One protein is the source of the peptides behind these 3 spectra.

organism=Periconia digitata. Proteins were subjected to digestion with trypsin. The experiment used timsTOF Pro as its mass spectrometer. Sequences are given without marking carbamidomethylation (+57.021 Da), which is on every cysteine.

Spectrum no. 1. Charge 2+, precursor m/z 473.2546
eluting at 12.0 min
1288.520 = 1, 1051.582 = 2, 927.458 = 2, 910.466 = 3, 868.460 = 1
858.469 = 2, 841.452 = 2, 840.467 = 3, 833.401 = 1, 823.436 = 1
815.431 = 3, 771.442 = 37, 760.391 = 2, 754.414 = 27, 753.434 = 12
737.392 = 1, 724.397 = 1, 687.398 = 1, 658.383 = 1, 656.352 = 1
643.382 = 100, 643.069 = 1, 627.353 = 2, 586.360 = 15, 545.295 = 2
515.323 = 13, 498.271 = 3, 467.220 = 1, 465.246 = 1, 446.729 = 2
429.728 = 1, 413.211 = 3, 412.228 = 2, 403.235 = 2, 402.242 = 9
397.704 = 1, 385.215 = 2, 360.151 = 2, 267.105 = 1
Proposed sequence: SSQGALNLR
Confidence: 0.99
Peak assignments: 360.151 is b4, 385.215 is y3-NH3, 402.242 is y3, 515.323 is y4, 586.360 is y5, 643.382 is y6, 754.414 is y7-NH3, 771.442 is y7, 840.467 is y8-H2O, 841.452 is y8-NH3, 858.469 is y8

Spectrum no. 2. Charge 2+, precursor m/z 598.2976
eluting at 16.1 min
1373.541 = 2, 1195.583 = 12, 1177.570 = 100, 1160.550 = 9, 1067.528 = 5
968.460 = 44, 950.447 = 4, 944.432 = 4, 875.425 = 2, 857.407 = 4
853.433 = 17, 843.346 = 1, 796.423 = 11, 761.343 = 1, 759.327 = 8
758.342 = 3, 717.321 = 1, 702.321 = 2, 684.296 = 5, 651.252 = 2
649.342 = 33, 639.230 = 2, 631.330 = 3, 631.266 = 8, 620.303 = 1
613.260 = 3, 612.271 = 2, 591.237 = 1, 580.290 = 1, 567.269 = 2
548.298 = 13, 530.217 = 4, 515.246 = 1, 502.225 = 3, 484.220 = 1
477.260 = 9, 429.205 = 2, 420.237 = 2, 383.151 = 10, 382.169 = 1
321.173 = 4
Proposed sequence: QVDGFTAGVSSK
Confidence: 0.99
Peak assignments: 321.173 is y3, 382.169 is b4-H2O, 383.151 is b4-NH3, 420.237 is y4, 477.260 is y5, 530.217 is b5-NH3, 548.298 is y6, 631.266 is b6-NH3, 631.330 is y7-H2O, 649.342 is y7, 758.342 is b8-H2O, 759.327 is b8-NH3, 796.423 is y8, 853.433 is y9, 857.407 is b9-H2O, 875.425 is b9, 944.432 is b10-H2O, 950.447 is y10-H2O, 968.460 is y10, 1067.528 is y11, 1195.583 is prec

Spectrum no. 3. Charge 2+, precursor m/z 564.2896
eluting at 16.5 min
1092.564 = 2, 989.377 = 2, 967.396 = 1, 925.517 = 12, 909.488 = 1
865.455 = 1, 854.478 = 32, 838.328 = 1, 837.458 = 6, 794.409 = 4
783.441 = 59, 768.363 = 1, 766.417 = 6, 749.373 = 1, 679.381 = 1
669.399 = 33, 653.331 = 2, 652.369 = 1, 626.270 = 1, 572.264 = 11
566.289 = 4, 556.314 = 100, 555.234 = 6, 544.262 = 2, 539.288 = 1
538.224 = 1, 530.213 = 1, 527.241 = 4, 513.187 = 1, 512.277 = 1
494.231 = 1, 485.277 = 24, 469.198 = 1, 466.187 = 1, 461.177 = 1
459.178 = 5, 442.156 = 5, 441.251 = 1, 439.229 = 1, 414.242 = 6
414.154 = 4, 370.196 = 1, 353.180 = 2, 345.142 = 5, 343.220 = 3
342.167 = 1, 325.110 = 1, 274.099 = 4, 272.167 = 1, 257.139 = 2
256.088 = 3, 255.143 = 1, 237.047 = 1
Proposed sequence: DSAANIAAAAPR
Confidence: 0.99
Peak assignments: 255.143 is y2-NH3, 256.088 is b3-H2O, 272.167 is y2, 274.099 is b3, 345.142 is b4, 414.242 is y4, 442.156 is b5-NH3, 459.178 is b5, 485.277 is y5, 539.288 is y6-NH3, 555.234 is b6-NH3, 556.314 is y6, 572.264 is b6, 626.270 is b7-NH3, 652.369 is y7-NH3, 669.399 is y7, 766.417 is y8-NH3, 783.441 is y8, 837.458 is y9-NH3, 854.478 is y9, 925.517 is y10

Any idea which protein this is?
Eukaryotic translation initiation factor 3 subunit H (PDIGIT_LOCUS1080, A0A9W4U2Z4).

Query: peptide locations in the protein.
DSAANIAAAAPR (74-85), SSQGALNLR (151-159), QVDGFTAGVSSK (346-357).

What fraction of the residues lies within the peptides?
covered=33; length=369 residues; coverage=9%